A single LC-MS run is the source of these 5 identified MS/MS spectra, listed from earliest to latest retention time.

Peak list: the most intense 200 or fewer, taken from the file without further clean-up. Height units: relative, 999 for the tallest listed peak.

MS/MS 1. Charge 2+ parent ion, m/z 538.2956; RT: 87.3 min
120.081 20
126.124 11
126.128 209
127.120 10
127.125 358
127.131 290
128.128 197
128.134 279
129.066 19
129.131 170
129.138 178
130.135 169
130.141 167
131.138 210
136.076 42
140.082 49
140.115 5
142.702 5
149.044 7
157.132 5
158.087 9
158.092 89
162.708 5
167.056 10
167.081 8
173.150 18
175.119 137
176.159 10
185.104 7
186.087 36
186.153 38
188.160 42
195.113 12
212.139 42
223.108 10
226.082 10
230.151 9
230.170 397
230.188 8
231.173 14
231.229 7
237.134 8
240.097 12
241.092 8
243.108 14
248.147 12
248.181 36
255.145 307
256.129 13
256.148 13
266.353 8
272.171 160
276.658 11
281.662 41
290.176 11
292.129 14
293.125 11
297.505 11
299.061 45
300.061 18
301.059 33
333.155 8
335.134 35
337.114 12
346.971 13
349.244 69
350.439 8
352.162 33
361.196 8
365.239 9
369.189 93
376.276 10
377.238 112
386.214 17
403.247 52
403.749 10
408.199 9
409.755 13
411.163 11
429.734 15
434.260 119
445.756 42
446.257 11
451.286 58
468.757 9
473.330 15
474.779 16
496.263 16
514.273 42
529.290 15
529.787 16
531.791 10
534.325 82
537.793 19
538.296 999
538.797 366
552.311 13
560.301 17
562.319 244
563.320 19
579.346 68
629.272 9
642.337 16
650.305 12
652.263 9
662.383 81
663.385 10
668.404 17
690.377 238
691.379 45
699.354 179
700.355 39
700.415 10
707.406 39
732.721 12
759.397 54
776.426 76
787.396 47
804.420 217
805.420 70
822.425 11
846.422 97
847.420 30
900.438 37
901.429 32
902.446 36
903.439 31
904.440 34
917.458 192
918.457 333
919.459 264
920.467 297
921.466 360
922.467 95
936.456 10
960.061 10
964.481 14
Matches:
1. (+229.16)-FGQQNPR [0.99]
PTMs: a TMT 6/10/11-plex tag on the N-terminus | Chemical formula: C44[13C]4H75N14[15N]O13 | Calculated monoisotopic mass: 1074.5773 Da | Measured neutral mass: 1074.577 Da
Fragment matches: 538.30 [p++], 230.17 [whole tag], 538.80 [p++ 13C], 127.13 [reporter], 255.15 [y(2)-NH3], 127.13 [reporter], 128.13 [reporter], 562.32 [b(3)], 690.38 [b(4)], 804.42 [b(5)], 131.14 [reporter], 126.13 [reporter], 128.13 [reporter], 699.35 [y(6)], 129.14 [reporter], 129.13 [reporter], 130.14 [reporter], 130.14 [reporter], 272.17 [y(2)], 175.12 [y(1)], 434.26 [b(2)], 377.24 [b(1)], 369.19 [y(3)-NH3], 158.09 [y(1)-NH3], 534.33 [a(3)], 662.38 [a(4)], 776.43 [a(5)], 805.42 [b(5) 13C], 349.24 [a(1)], 787.40 [b(5)-NH3], 691.38 [b(4) 13C], 514.27 [y(4)], 700.36 [y(6) 13C], 120.08 [immonium F], 563.32 [b(3) 13C], 386.21 [y(3)], 529.79 [p-NH3++], 642.34 [y(5)], 496.26 [y(4)-H2O], 529.29 [p-H2O++], 231.17 [whole tag 13C], 256.15 [y(2)-NH3 13C], 126.12 [reporter], 127.12 [reporter], 663.39 [a(4) 13C]

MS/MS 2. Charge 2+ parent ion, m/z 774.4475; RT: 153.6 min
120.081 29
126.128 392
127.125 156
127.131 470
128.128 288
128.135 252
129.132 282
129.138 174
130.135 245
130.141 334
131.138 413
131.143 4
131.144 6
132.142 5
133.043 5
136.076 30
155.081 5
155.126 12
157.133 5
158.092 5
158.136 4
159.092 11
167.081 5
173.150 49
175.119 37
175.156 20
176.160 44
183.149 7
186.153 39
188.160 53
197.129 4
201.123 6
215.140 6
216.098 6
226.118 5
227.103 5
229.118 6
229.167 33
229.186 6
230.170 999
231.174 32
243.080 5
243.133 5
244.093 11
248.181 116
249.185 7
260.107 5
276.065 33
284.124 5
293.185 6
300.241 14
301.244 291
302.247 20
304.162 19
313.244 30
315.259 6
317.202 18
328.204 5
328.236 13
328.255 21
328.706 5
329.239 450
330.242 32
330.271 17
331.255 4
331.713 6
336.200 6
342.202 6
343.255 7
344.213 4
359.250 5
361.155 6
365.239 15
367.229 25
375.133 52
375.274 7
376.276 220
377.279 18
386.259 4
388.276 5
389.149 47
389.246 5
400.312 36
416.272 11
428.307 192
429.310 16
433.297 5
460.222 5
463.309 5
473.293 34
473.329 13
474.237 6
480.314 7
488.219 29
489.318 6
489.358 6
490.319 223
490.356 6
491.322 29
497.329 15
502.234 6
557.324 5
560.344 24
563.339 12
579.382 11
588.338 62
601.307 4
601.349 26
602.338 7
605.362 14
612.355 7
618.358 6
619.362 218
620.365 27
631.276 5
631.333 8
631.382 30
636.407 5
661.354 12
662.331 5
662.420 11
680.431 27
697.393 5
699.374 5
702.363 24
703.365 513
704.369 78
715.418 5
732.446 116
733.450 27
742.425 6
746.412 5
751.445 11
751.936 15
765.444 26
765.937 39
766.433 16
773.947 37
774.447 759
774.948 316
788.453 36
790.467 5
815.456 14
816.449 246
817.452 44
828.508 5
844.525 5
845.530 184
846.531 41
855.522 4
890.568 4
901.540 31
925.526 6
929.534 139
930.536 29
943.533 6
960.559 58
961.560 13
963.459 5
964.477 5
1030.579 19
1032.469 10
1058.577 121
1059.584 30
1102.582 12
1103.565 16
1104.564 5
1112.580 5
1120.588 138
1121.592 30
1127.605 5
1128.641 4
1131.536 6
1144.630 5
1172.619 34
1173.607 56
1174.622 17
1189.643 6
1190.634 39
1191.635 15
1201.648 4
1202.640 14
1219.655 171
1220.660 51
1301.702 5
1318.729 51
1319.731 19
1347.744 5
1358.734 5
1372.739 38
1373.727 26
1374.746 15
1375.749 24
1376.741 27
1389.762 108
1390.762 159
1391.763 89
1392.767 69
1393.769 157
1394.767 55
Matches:
1. (+229.16)-VVC(+57.02)DLIENK(+229.16) [0.99]
PTMs: a TMT 6/10/11-plex tag on the N-terminus, carbamidomethylation on C3 and a TMT 6/10/11-plex tag on K9 | Chemical formula: C62[13C]8H120N14[15N]2O20S | Calculated monoisotopic mass: 1546.8795 Da | Measured neutral mass: 1546.880 Da
Fragment matches: 230.17 [whole tag], 774.45 [p++], 703.37 [b(4)], 127.13 [reporter], 329.24 [b(1)], 131.14 [reporter], 126.13 [reporter], 130.14 [reporter], 774.95 [p++ 13C], 301.24 [a(1)], 128.13 [reporter], 129.13 [reporter], 128.14 [reporter], 816.45 [b(5)], 130.14 [reporter], 490.32 [y(2)], 376.28 [y(1)], 619.36 [y(3)], 428.31 [b(2)], 845.53 [y(5)], 129.14 [reporter], 1219.66 [y(8)], 127.13 [reporter], 929.53 [b(6)], 1120.59 [y(7)], 1058.58 [b(7)], 732.45 [y(4)], 704.37 [b(4) 13C], 588.34 [b(3)], 960.56 [y(6)], 375.13 [int. VC(+57.02)D], 1220.66 [y(8) 13C], 389.15 [int. C(+57.02)DL], 817.45 [b(5) 13C], 846.53 [y(5) 13C], 765.94 [p-NH3++], 400.31 [a(2)], 788.45 [a(5)], 1172.62 [b(8)], 473.29 [y(2)-NH3], 276.07 [int. C(+57.02)D], 231.17 [whole tag 13C], 330.24 [b(1) 13C], 901.54 [a(6)], 1059.58 [b(7) 13C], 1121.59 [y(7) 13C], 491.32 [y(2) 13C], 488.22 [int. VC(+57.02)DL], 930.54 [b(6) 13C], 620.37 [y(3) 13C], 733.45 [y(4) 13C], 601.35 [y(3)-H2O], 765.44 [p-H2O++], 560.34 [a(3)], 302.25 [a(1) 13C], 1030.58 [a(7)], 377.28 [y(1) 13C], 766.43 [p-NH3++ 13C], 429.31 [b(2) 13C], 1103.57 [y(7)-NH3], 1202.64 [y(8)-NH3], 961.56 [y(6) 13C], 1102.58 [y(7)-H2O], 244.09 [int. EN], 602.34 [y(3)-NH3], 201.12 [int. DL-CO], 943.53 [y(6)-NH3], 342.20 [int. DLI], 502.23 [int. C(+57.02)DLI], 215.14 [int. IE-CO], 216.10 [int. EN-CO], 229.12 [int. DL], 131.14 [reporter], 260.11 [int. VC(+57.02)], 1144.63 [a(8)], 359.25 [y(1)-NH3], 132.14 [reporter 13C], 133.04 [immonium C(cam)], 828.51 [y(5)-NH3], 243.13 [int. IE], 715.42 [y(4)-NH3], 1104.56 [y(7)-NH3 13C], 1201.65 [y(8)-H2O], 131.14 [reporter]

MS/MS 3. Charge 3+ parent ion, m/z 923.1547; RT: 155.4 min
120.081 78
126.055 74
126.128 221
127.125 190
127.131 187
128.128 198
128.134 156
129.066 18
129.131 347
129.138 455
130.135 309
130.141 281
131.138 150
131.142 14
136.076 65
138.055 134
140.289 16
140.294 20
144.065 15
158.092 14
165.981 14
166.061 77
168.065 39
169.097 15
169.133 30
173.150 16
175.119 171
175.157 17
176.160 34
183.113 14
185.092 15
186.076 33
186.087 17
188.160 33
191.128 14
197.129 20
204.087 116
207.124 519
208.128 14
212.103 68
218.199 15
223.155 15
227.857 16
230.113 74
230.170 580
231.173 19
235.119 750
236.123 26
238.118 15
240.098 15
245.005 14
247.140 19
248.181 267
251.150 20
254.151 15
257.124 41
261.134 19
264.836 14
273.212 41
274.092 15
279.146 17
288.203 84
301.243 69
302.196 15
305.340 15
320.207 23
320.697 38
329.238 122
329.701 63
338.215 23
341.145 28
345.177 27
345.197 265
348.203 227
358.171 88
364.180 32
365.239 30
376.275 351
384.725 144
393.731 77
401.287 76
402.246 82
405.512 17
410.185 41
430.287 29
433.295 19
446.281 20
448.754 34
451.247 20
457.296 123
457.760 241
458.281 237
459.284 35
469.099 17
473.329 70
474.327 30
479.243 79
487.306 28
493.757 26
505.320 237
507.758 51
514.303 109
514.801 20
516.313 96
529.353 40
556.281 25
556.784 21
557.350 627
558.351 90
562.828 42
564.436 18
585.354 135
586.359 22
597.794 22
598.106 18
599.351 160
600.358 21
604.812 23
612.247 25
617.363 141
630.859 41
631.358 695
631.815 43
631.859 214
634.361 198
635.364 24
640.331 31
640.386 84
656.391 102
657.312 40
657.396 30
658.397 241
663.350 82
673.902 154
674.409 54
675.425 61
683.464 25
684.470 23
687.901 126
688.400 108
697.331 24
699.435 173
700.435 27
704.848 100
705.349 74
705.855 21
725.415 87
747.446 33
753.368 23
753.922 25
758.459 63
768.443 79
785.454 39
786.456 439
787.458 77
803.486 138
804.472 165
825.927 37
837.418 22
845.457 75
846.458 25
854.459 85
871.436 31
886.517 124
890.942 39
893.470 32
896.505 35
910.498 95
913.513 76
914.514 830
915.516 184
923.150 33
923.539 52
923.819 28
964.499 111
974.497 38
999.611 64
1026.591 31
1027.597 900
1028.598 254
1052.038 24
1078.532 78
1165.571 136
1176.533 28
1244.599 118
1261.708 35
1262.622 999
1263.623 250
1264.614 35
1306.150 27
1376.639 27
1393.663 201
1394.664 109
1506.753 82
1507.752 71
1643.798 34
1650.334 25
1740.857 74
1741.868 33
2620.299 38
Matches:
1. (+229.16)-DLVTQQLPHLMPSNC(+57.02)GLEEK(+229.16) [0.99]
PTMs: a TMT 6/10/11-plex tag on the N-terminus, carbamidomethylation on C15 and a TMT 6/10/11-plex tag on K20 | Chemical formula: C114[13C]8H201N29[15N]2O37S2 | Calculated monoisotopic mass: 2766.4450 Da | Measured neutral mass: 2766.442 Da
Fragment matches: 1262.62 [y(9)], 1027.60 [b(7)], 914.51 [b(6)], 235.12 [int. PH], 631.36 [b(9)++], 557.35 [b(3)], 230.17 [whole tag], 207.12 [int. PH-CO], 129.14 [reporter], 786.46 [b(5)], 376.28 [y(1)], 129.13 [reporter], 130.14 [reporter], 130.14 [reporter], 345.20 [b(1)], 1028.60 [b(7) 13C], 1263.62 [y(9) 13C], 658.40 [b(4)], 458.28 [b(2)], 505.32 [y(2)], 348.20 [int. LPH], 126.13 [reporter], 631.86 [b(9)++ 13C], 1393.66 [y(10)], 128.13 [reporter], 634.36 [y(3)], 127.13 [reporter], 127.13 [reporter], 915.52 [b(6) 13C], 804.47 [y(5)], 128.13 [reporter], 131.14 [reporter], 1165.57 [y(8)], 687.90 [b(10)++], 886.52 [a(6)], 964.50 [y(6)], 1394.66 [y(10) 13C], 688.40 [b(10)++ 13C], 558.35 [b(3) 13C], 358.17 [int. TQQ], 640.39 [b(4)-H2O], 1506.75 [y(11)], 479.24 [int. PHLM], 768.44 [b(5)-H2O], 1078.53 [y(7)], 393.73 [y(5)-H2O++], 787.46 [b(5) 13C], 845.46 [b(13)++], 230.11 [int. TQ], 1740.86 [y(13)], 1507.75 [y(11) 13C], 212.10 [int. TQ-H2O], 758.46 [a(5)], 631.82 [y(9)++], 257.12 [int. QQ], 529.35 [a(3)], 896.51 [b(6)-H2O], 459.28 [b(2) 13C], 1261.71 [b(9)], 1643.80 [y(12)], 923.15 [p+++], 1741.87 [y(13) 13C], 747.45 [y(4)], 430.29 [a(2)], 487.31 [y(2)-H2O], 1376.64 [y(10)-NH3], 236.12 [int. PH 13C], 635.36 [y(3) 13C], 697.33 [y(10)++], 251.15 [int. HL], 231.17 [whole tag 13C], 223.16 [int. HL-CO], 185.09 [int. PS], 131.14 [reporter], 208.13 [int. PH-CO 13C]

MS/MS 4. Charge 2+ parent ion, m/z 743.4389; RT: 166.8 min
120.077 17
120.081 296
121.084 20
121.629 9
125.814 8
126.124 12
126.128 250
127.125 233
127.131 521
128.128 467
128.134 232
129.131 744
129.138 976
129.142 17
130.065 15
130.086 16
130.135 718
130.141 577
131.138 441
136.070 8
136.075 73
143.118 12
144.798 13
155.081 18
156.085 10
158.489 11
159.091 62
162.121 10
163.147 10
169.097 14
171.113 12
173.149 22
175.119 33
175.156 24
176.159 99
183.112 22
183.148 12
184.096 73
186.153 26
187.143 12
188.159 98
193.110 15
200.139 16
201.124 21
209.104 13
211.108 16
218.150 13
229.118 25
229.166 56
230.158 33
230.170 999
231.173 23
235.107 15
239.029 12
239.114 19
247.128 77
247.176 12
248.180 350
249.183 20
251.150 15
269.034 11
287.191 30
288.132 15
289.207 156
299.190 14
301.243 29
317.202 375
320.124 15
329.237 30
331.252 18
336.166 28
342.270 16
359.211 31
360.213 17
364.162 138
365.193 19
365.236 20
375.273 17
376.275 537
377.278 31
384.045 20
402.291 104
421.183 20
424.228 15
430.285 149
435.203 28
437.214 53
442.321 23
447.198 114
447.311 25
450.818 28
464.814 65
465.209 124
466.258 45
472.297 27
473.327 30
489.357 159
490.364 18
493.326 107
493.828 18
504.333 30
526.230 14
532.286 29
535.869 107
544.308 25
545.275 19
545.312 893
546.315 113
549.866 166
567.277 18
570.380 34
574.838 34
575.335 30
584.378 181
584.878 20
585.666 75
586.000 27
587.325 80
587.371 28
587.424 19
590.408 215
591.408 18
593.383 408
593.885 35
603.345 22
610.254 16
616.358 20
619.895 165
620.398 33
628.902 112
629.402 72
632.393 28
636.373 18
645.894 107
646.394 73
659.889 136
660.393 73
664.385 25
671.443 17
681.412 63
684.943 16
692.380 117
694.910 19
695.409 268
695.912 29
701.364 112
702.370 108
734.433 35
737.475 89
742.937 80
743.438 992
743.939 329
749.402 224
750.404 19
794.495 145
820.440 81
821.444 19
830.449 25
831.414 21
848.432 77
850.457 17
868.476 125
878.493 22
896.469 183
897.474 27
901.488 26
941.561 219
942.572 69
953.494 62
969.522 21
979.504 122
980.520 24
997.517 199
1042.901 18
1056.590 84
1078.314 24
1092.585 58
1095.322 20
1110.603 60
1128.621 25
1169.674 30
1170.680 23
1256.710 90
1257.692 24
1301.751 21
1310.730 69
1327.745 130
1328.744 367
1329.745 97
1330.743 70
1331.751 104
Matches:
1. (+229.16)-SLDFGFTIK(+229.16) [0.99]
PTMs: a TMT 6/10/11-plex tag on the N-terminus and a TMT 6/10/11-plex tag on K9 | Chemical formula: C65[13C]8H114N12[15N]2O18 | Calculated monoisotopic mass: 1484.8645 Da | Measured neutral mass: 1484.863 Da
Fragment matches: 230.17 [whole tag], 743.44 [p++], 129.14 [reporter], 545.31 [b(3)], 129.13 [reporter], 130.14 [reporter], 130.14 [reporter], 376.28 [y(1)], 127.13 [reporter], 128.13 [reporter], 131.14 [reporter], 317.20 [b(1)], 743.94 [p++ 13C], 120.08 [immonium F], 126.13 [reporter], 127.13 [reporter], 128.13 [reporter], 749.40 [b(5)], 941.56 [y(6)], 590.41 [y(3)], 997.52 [b(7)], 896.47 [b(6)], 489.36 [y(2)], 289.21 [a(1)], 430.29 [b(2)], 794.50 [y(5)], 868.48 [a(6)], 979.50 [b(7)-H2O], 692.38 [b(4)], 546.32 [b(3) 13C], 402.29 [a(2)], 737.48 [y(4)], 1056.59 [y(7)], 942.57 [y(6) 13C], 1110.60 [b(8)], 1092.59 [b(8)-H2O], 734.43 [p-H2O++], 377.28 [y(1) 13C], 1169.67 [y(8)], 897.47 [b(6) 13C], 664.39 [a(4)], 229.12 [int. LD], 1170.68 [y(8) 13C], 231.17 [whole tag 13C], 969.52 [a(7)], 201.12 [int. LD-CO], 121.08 [immonium F 13C], 750.40 [b(5) 13C], 591.41 [y(3) 13C], 490.36 [y(2) 13C], 129.14 [reporter], 320.12 [int. DFG], 126.12 [reporter]

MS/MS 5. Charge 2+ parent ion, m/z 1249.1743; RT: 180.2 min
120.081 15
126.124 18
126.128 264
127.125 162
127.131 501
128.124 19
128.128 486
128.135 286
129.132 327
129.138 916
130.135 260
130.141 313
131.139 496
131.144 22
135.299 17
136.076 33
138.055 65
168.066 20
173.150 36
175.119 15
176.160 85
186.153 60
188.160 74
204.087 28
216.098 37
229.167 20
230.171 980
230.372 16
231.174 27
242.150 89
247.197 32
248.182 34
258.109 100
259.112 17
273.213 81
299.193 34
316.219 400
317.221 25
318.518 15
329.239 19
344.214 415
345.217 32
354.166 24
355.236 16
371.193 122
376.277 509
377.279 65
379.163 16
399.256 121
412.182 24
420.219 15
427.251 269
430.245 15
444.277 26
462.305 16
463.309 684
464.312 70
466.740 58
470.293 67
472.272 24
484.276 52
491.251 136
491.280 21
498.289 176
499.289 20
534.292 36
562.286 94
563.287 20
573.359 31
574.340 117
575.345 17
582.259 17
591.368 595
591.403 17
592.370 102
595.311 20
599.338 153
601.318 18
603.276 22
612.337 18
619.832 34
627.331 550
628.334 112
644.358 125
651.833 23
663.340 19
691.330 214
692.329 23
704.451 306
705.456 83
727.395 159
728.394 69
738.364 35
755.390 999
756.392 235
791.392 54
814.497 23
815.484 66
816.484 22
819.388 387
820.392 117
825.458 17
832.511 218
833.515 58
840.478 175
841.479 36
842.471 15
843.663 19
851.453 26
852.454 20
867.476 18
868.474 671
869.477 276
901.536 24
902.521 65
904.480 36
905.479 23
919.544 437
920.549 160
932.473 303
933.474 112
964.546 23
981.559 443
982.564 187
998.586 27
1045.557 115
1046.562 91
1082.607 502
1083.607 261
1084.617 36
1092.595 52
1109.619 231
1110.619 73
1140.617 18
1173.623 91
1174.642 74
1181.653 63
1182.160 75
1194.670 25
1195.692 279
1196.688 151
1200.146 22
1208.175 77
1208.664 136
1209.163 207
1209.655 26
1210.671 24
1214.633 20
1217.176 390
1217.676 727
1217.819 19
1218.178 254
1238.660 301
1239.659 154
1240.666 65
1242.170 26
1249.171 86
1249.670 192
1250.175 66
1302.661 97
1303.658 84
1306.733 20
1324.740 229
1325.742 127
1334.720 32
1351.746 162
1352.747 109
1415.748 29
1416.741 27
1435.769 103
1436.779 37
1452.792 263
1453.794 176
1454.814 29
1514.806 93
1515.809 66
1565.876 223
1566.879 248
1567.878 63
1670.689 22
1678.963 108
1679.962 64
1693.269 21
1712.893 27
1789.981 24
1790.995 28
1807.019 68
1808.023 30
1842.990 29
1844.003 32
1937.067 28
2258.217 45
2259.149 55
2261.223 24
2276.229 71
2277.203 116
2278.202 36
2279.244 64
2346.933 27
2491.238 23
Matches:
1. (+229.16)-NM(+15.99)AEQIIQEIYSQIQSK(+229.16) [0.99]
PTMs: a TMT 6/10/11-plex tag on the N-terminus, oxidation on M2 and a TMT 6/10/11-plex tag on K17 | Chemical formula: C103[13C]8H183N25[15N]2O35S | Calculated monoisotopic mass: 2496.3300 Da | Measured neutral mass: 2496.334 Da
Fragment matches: 755.39 [b(5)-CH4SO], 230.17 [whole tag], 129.14 [reporter], 1217.68 [p-CH4SO++ 13C], 463.31 [y(2)], 868.47 [b(6)-CH4SO], 591.37 [y(3)], 627.33 [b(4)-CH4SO], 376.28 [y(1)], 1082.61 [y(7)], 127.13 [reporter], 131.14 [reporter], 128.13 [reporter], 981.56 [b(7)-CH4SO], 919.54 [y(6)], 344.21 [b(1)], 316.22 [a(1)], 1217.18 [p-CH4SO++], 819.39 [b(5)], 129.13 [reporter], 130.14 [reporter], 704.45 [y(4)], 932.47 [b(6)], 1238.66 [b(9)-CH4SO], 128.14 [reporter], 1195.69 [y(8)], 869.48 [b(6)-CH4SO 13C], 427.25 [b(2)-CH4SO], 126.13 [reporter], 1452.79 [y(10)], 1083.61 [y(7) 13C], 130.14 [reporter], 1218.18 [p-CH4SO++ 13C2], 1566.88 [y(11) 13C], 756.39 [b(5)-CH4SO 13C], 1109.62 [b(8)-CH4SO], 1324.74 [y(9)], 1565.88 [y(11)], 832.51 [y(5)], 691.33 [b(4)], 1249.67 [p++ 13C], 982.56 [b(7)-CH4SO 13C], 498.29 [b(3)-CH4SO], 1453.79 [y(10) 13C], 127.13 [reporter], 1351.75 [b(10)-CH4SO], 920.55 [y(6) 13C], 1239.66 [b(9)-CH4SO 13C], 1196.69 [y(8) 13C], 491.25 [b(2)], 1325.74 [y(9) 13C], 371.19 [int. EQI], 574.34 [y(3)-NH3], 820.39 [b(5) 13C], 1045.56 [b(7)], 933.47 [b(6) 13C], 628.33 [b(4)-CH4SO 13C], 1352.75 [b(10)-CH4SO 13C], 1678.96 [y(12)], 1435.77 [y(10)-NH3], 592.37 [y(3) 13C], 258.11 [int. EQ], 1302.66 [b(9)], 562.29 [b(3)], 1514.81 [b(11)-CH4SO], 1046.56 [b(7) 13C], 1173.62 [b(8)], 242.15 [int. QI], 1249.17 [p++], 1303.66 [b(9) 13C], 705.46 [y(4) 13C], 1110.62 [b(8)-CH4SO 13C], 464.31 [y(2) 13C], 1807.02 [y(13)], 815.48 [y(5)-NH3], 1250.18 [p++ 13C2], 1515.81 [b(11)-CH4SO 13C], 1240.67 [b(9)-CH4SO 13C2], 902.52 [y(6)-NH3], 377.28 [y(1) 13C], 1679.96 [y(12) 13C], 1567.88 [y(11) 13C2], 833.52 [y(5) 13C], 791.39 [a(5)], 484.28 [int. EQII], 216.10 [int. SQ], 1436.78 [y(10)-NH3 13C], 904.48 [a(6)], 534.29 [a(3)], 1084.62 [y(7) 13C2], 136.08 [immonium Y], 345.22 [b(1) 13C], 1844.00 [b(14)-CH4SO 13C], 573.36 [y(3)-H2O], 1808.02 [y(13) 13C], 1842.99 [b(14)-CH4SO], 1415.75 [b(10)], 1791.00 [y(13)-NH3 13C], 1416.74 [b(10) 13C], 231.17 [whole tag 13C], 317.22 [a(1) 13C], 1789.98 [y(13)-NH3], 901.54 [y(6)-H2O], 692.33 [b(4) 13C], 905.48 [a(6) 13C], 814.50 [y(5)-H2O], 131.14 [reporter], 816.48 [y(5)-NH3 13C], 1306.73 [y(9)-H2O], 499.29 [b(3)-CH4SO 13C], 563.29 [b(3) 13C], 128.12 [reporter], 663.34 [a(4)], 126.12 [reporter], 575.35 [y(3)-NH3 13C], 259.11 [int. EQ 13C], 355.24 [int. QII], 379.16 [int. YSQ]

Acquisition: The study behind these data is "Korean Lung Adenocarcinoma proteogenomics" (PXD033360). Source species: Homo sapiens. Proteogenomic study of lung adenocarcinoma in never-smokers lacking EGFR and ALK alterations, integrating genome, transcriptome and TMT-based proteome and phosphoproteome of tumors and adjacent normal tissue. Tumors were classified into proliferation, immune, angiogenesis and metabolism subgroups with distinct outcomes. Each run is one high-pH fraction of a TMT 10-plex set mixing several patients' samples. Cryo-pulverized tissue lysed in 8 M urea, reduced, alkylated, LysC/trypsin digested, TMT 10-plex labelled, high-pH reversed-phase fractionated (24 fractions), nanoLC C18 50 cm, 180 min gradient, Q Exactive DDA HCD. Experimental condition: material: lung tissue; clinical group: never-smoker lung adenocarcinoma without EGFR or ALK alteration; extract: tryptic peptides, high-pH reversed-phase fraction, global proteome; fraction: 22. For digestion, trypsin was used. Spectra from Q Exactive, fragmentation method HCD.